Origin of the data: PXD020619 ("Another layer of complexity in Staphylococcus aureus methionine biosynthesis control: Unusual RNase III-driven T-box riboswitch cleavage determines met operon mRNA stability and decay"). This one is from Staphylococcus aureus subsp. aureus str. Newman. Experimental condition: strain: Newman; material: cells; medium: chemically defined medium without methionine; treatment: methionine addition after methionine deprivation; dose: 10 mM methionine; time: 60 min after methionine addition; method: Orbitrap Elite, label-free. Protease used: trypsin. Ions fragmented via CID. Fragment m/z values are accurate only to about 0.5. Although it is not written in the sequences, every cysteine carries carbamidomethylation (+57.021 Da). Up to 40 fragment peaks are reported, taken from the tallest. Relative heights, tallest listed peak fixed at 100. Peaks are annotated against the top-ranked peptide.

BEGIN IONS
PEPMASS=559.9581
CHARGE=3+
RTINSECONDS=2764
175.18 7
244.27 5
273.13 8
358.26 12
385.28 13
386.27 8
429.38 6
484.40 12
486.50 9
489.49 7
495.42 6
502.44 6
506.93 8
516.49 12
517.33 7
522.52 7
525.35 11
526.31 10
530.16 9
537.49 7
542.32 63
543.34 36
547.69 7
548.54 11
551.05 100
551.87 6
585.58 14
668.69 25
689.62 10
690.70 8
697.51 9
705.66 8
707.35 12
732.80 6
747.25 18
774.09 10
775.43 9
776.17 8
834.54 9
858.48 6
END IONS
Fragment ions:
358.26,a4
486.50,b9++
516.49,b14+++
705.66,b13++
707.35,y6
747.25,y13++
774.09,b14++
775.43,y14++
834.54,b8
Best hit: KGISSVYVHPEPDHL [firm, 98%]
Mods: none
Formula: C76H116N20O23
Theoretical neutral mass: 1676.8522 Da
Precursor error: +0.1 ppm
Intensity explained: 18%
Bonds covered: 6 of 14
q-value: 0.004
Taxon: Staphylococcus aureus
Measured neutral mass: 1676.852 Da
Stretches of unproven order: I3-V8, P10-D13